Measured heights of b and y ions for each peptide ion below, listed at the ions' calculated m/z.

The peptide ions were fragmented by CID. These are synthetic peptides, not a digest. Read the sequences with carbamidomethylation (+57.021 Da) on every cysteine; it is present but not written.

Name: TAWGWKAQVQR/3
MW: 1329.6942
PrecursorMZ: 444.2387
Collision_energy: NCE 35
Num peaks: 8
173.092 9 b_2
359.171 4 b_3
416.193 2 b_4
458.262 3 y_7++
486.772 27 y_8++
578.799 1 b_10++
579.812 100 y_9++
615.331 2 y_10++

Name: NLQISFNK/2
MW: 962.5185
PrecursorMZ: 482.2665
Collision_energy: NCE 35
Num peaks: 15
147.113 2 y_1
228.134 28 b_2
261.156 6 y_2
304.674 2 y_5++
356.193 29 b_3
368.703 7 y_6++
408.224 9 y_3
425.245 15 y_7++
469.277 24 b_4
495.256 40 y_4
556.309 5 b_5
608.340 61 y_5
703.377 3 b_6
736.399 100 y_6
817.420 5 b_7

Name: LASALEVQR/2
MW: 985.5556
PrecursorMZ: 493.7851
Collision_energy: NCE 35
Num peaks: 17
175.119 7 y_1
185.128 21 b_2
272.160 10 b_3
303.178 15 y_2
322.690 2 y_5++
343.198 10 b_4
402.246 62 y_3
437.243 4 y_8++
456.282 26 b_5
531.289 63 y_4
585.324 14 b_6
644.373 46 y_5
684.393 12 b_7
715.410 17 y_6
802.442 100 y_7
812.451 10 b_8
873.479 6 y_8

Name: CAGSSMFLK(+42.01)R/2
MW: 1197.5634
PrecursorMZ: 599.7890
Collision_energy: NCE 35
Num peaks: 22
175.119 6 y_1
232.075 21 b_2
289.096 23 b_3
345.224 32 y_2
376.129 16 b_4
412.228 2 y_6++
455.744 1 y_7++
458.309 36 y_3
463.161 8 b_5
484.255 4 y_8++
512.733 3 b_9++
519.774 3 y_9++
594.201 1 b_6
605.377 49 y_4
736.417 44 y_5
741.269 9 b_7
823.449 69 y_6
854.354 11 b_8
910.482 24 y_7
967.503 100 y_8
1024.459 15 b_9
1038.540 4 y_9

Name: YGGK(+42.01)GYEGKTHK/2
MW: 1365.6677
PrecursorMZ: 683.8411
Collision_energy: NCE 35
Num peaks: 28
221.092 6 b_2
278.114 3 b_3
284.172 13 y_2
334.656 1 b_6++
385.219 21 y_3
427.688 2 b_8++
448.219 27 b_4
460.235 5 y_8++
505.241 16 b_5
513.314 4 y_4
542.259 2 b_10++
545.288 17 y_9++
570.336 54 y_5
573.799 57 y_10++
602.309 58 y_11++
610.788 84 b_11++
668.304 17 b_6
699.378 21 y_6
797.346 21 b_7
854.368 4 b_8
862.442 22 y_7
919.463 100 y_8
982.463 27 b_9
1083.510 24 b_10
1089.569 4 y_9
1146.590 3 y_10
1203.612 5 y_11
1220.569 41 b_11

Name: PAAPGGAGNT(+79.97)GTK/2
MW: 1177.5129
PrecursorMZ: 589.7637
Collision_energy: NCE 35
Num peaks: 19
169.097 5 b_2
240.134 36 b_3
305.182 6 y_3
337.187 1 b_4
394.208 2 b_5
421.674 8 y_9++
451.230 2 b_6
470.200 29 y_10++
505.719 47 y_11++
522.267 5 b_7
541.237 100 y_12++
657.260 7 y_6
728.297 3 y_7
785.319 4 y_8
842.340 13 y_9
874.345 1 b_10
939.393 81 y_10
1010.430 8 y_11
1081.467 2 y_12

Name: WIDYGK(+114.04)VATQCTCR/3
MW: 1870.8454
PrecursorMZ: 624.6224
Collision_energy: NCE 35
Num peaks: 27
300.171 8 b_2
335.150 1 y_2
413.171 7 y_6++
415.198 3 b_3
436.197 4 y_3
439.214 2 b_6++
448.689 3 y_7++
498.223 3 y_8++
524.267 4 b_8++
574.790 2 b_9++
578.261 4 b_4
596.228 62 y_4
638.820 3 b_10++
647.803 13 y_10++
718.835 1 b_11++
724.286 6 y_5
729.335 8 y_11++
769.359 1 b_12++
786.848 100 y_12++
825.334 9 y_6
843.390 9 y_13++
849.374 1 b_13++
877.420 2 b_6
896.371 6 y_7
976.489 2 b_7
995.440 2 y_8
1047.526 2 b_8

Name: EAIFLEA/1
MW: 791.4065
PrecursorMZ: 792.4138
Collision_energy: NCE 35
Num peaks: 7
314.171 5 b_3
332.182 2 y_3
461.239 22 b_4
479.250 13 y_4
574.324 51 b_5
592.334 6 y_5
703.366 100 b_6

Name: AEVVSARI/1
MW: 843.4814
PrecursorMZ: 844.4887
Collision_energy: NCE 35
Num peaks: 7
300.155 8 b_3
359.240 2 y_3
399.224 4 b_4
545.341 2 y_5
557.293 2 b_6
644.409 100 y_6
713.394 31 b_7

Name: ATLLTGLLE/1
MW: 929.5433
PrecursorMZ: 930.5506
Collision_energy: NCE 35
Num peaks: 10
374.229 3 y_3
399.260 1 b_4
500.308 4 b_5
532.298 12 y_5
557.329 6 b_6
645.382 12 y_6
670.413 55 b_7
758.466 7 y_7
783.497 100 b_8
859.513 4 y_8